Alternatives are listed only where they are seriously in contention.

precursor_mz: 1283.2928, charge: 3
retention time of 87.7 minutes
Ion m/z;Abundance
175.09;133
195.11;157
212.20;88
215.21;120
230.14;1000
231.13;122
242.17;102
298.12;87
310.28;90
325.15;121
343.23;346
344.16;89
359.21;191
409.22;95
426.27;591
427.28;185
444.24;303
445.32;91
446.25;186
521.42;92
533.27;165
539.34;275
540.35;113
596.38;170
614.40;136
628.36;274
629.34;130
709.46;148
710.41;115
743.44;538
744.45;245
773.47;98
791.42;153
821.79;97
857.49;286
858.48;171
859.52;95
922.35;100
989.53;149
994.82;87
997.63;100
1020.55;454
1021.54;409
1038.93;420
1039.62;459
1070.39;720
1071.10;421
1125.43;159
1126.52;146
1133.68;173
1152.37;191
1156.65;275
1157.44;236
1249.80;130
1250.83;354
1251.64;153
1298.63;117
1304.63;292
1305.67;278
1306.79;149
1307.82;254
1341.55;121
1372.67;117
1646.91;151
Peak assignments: 230.14 is b(2); 426.27 is b(4)-H2O; 743.44 is y(7); 1020.55 is y(9); 343.23 is b(3); 444.24 is b(4); 1304.63 is y(12); 857.49 is y(8); 1305.67 is y(12) isotope; 539.34 is b(5)-H2O; 628.36 is y(6)-H2O; 744.45 is y(7) isotope; 359.21 is y(3); 1152.37 is y(20) 2+; 446.25 is y(4); 1133.68 is y(10); 858.48 is y(8) isotope; 596.38 is b(6)-H2O; 533.27 is y(5); 709.46 is b(7)-H2O; 614.40 is b(6); 175.09 is y(1); 325.15 is b(3)-H2O; 773.47 is b(14) 2+; 445.32 is b(4) isotope; 212.20 is b(2)-H2O
Candidates:
- TQLTIGLSEYENPVHSPYTSYYGNIYNPLSSPSR [confident, 99%]
PTMs: none
Theoretical neutral mass: 3846.8377 Da
Error: +4.9 ppm
Matched intensity: 50%
Bond coverage: 14 of 33
Measured neutral mass: 3846.857 Da
Residues whose order the peaks leave open: T1-Q2, I5-G6, L7-V14, H15-Y22, G23-N24, P28-L29, P32-S33

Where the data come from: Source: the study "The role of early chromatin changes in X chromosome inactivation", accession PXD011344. This one is from Mus musculus. Nuclear extracts, anti-FLAG M2 magnetic bead IP, on-bead trypsin/LysC digestion, C18 StageTip desalting; nano-LC on 50 cm C18 column, 100 min gradient, Orbitrap Fusion with HCD fragmentation and ion trap MS2; label-free quantification. Digestion protease: trypsin. Acquisition: HCD on Orbitrap Fusion. The fragment scans are low resolution (about ±0.5 m/z).